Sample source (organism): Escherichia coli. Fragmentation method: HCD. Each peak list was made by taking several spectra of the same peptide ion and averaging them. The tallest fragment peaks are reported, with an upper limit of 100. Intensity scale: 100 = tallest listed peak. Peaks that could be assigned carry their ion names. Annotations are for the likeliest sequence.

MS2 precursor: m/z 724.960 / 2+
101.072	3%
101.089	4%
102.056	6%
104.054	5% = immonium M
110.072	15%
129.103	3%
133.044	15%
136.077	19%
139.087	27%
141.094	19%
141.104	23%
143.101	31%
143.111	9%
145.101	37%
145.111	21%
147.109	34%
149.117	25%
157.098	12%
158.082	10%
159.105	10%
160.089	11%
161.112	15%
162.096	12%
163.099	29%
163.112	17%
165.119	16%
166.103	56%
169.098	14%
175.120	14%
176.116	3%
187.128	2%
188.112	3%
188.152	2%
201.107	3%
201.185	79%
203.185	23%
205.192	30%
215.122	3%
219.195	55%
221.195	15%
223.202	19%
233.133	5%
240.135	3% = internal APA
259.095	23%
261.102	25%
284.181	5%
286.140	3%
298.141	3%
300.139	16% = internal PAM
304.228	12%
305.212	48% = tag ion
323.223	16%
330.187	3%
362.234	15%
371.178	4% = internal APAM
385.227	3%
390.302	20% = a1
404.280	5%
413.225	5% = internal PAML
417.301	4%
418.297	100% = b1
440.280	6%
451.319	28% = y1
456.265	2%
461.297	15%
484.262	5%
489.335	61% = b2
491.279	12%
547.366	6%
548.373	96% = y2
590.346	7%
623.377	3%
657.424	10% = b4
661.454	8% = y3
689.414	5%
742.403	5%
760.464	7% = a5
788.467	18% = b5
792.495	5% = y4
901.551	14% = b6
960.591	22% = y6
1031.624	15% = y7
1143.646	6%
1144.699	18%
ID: (itraq8)-IAPAMLPK(itraq8) 99%
Calculated mass: 1447.9046 Da
Explained intensity: 34%
From protein: Glyoxalase ElbB (elbB, P0ABU5)
Position in protein: 136-143
Order not fixed by the main ion series: P3-A4